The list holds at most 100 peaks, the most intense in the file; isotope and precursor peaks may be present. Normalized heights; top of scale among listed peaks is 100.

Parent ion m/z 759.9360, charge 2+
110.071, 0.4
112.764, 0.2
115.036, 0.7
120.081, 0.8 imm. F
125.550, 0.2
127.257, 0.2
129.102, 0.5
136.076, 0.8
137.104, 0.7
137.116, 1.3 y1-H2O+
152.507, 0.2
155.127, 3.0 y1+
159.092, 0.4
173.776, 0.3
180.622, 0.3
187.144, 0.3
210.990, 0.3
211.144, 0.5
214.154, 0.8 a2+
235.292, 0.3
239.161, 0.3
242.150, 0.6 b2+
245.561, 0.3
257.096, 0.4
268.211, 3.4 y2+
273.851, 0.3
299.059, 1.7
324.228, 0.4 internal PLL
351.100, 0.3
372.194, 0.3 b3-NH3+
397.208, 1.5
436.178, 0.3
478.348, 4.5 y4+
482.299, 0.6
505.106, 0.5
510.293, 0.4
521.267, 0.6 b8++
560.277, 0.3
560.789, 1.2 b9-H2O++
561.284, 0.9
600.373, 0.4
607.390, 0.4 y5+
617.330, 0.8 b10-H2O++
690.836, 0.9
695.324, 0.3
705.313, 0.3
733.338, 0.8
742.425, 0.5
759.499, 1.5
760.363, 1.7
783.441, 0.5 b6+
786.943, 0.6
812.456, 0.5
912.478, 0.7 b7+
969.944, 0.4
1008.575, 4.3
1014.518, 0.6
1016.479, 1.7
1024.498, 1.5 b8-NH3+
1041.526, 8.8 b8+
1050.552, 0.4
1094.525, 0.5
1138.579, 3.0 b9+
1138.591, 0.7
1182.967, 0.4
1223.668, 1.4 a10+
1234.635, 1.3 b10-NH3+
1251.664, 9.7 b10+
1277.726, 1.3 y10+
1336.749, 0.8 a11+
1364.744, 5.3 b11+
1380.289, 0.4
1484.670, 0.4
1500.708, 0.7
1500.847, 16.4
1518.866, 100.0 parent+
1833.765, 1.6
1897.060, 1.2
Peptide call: QIFLR[Label:13C(6)15N(4)]DEEPLLK[Label:13C(6)15N(2)] - 0.90
PTMs: a heavy SILAC label on R5 and a heavy SILAC label on K12
Molecular formula: C57[13C]12H113N11[15N]6O20
Calculated mass: 1517.8572 Da
Error: +0.1 ppm
Cleavages seen: 7 of 11
Source protein: GRB2-related adapter protein (GRAP, Q13588)
Residues: 145-156
Taxon: Homo sapiens
Neutral mass: 1517.857 Da
Order not shown by the fragments: Q1-I2, F3-D6

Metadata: Species of origin: Homo sapiens. The sample: strain: Jurkat T cells with heavy-labelled Raji B cells; material: PD-1-OST affinity-purified complexes from cell lysate; extract: Strep-Tactin affinity purification. The protein sample was treated with trypsin for digestion. Recorded on Orbitrap Fusion Lumos. Fragment m/z values are singly charged equivalents where a charge could be assigned, and as recorded otherwise.